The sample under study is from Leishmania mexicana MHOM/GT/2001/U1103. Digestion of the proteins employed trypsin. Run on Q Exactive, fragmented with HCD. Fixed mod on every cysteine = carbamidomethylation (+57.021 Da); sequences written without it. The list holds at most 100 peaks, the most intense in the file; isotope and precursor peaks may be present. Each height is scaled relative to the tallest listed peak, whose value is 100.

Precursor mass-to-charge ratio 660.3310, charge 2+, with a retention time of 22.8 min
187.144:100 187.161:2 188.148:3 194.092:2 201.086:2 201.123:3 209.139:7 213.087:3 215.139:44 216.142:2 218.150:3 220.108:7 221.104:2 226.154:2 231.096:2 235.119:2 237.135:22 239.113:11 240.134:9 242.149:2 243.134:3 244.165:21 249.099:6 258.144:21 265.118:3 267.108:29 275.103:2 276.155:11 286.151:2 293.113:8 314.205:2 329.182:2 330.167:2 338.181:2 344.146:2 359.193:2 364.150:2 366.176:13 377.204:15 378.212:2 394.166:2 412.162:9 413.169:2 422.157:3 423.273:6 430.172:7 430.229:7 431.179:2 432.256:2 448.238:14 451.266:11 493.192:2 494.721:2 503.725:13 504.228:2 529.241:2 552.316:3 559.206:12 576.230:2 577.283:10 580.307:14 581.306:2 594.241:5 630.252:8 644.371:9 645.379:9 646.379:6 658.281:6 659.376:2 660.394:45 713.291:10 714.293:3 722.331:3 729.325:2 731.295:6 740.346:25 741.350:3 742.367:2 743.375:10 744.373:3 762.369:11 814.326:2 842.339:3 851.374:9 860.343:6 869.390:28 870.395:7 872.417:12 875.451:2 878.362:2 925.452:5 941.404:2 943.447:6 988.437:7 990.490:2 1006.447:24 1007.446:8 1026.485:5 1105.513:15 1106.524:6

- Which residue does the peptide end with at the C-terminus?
  Lysine (K)

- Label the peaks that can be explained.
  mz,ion
276.155,y2 +EK
377.204,y3 +T
448.238,y4 +A
577.283,y5 +E
740.346,y6 +Y
869.390,y7 +E
1006.447,y8 +H
503.725,y8++
1105.513,y9 +V
215.139,b2 +TL
314.205,b3 +V
451.266,b4 +H
580.307,b5 +E
743.375,b6 +Y
872.417,b7 +E
943.447,b8 +A
258.144,y2-H2O
359.193,y3-H2O
430.229,y4-H2O
722.331,y6-H2O
851.374,y7-H2O
988.437,y8-H2O
494.721,y8-H2O++
925.452,b8-H2O
1026.485,b9-H2O
187.144,a2
423.273,a4
552.316,a5
201.086,internal-EA
209.139,internal-VH-CO
213.087,internal-TE-H2O
231.096,internal-TE
237.135,internal-VH
239.113,internal-HE-CO
249.099,internal-HE-H2O
265.118,internal-EY-CO
267.108,internal-HE
275.103,internal-EY-H2O
293.113,internal-EY
364.150,internal-YEA
366.176,internal-VHE
412.162,internal-HEY-H2O
422.157,internal-EYE
430.172,internal-HEY
431.179,internal-EATE
493.192,internal-EYEA
529.241,internal-VHEY
188.148,a2 isotope
216.142,b2 isotope
413.169,internal-HEY-H2O isotope
504.228,y8++ isotope
581.306,b5 isotope
741.350,y6 isotope
744.373,b6 isotope
870.395,y7 isotope
1007.446,y8 isotope
1106.524,y9 isotope

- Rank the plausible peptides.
  TLVHEYEATEK (0.99)

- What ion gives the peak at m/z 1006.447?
  m/z 1006.447, ion y8, the last 8 residues (HEYEATEK), charge 1+.